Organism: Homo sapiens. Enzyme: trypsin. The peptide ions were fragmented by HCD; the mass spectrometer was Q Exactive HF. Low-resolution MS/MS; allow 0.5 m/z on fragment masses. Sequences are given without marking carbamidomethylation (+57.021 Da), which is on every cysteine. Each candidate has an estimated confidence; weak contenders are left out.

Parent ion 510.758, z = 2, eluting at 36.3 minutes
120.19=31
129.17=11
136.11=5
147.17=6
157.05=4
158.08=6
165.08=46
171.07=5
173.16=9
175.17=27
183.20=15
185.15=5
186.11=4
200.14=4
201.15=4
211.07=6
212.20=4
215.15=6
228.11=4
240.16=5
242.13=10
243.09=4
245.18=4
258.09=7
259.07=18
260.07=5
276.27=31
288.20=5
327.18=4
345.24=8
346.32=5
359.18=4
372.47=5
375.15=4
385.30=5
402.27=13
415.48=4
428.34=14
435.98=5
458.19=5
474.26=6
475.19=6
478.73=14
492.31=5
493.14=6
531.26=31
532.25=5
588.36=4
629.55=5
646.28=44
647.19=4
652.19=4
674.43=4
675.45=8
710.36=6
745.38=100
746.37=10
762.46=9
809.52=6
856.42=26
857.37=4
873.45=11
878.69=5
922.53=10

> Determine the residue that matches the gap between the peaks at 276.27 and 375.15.
A difference of 98.88 is observed; it matches valine (V), residue mass 99.07.

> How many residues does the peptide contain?
Residues: 8.

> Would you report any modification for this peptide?
No modifications to list.

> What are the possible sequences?
FQVDENIR
Confidence: 0.99
Close rivals: none close

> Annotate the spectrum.
175.17	y1+
288.20	y2+
402.27	y3+
531.26	y4+
646.28	y5+
745.38	y6+
873.45	y7+
276.27	b2+
375.15	b3+
158.08	y1-NH3+
385.30	y3-NH3+
856.42	y7-NH3+
428.34	y7-H2O++
258.09	b2-H2O+
259.07	b2-NH3+
532.25	y4+ 13C
647.19	y5+ 13C
746.37	y6+ 13C
857.37	y7-NH3+ 13C

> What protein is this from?
KICSTOR complex protein ITFG2 (ITFG2, Q969R8), residues 344 to 351.

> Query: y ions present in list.
y1, y2, y3, y4, y5, y6 and y7.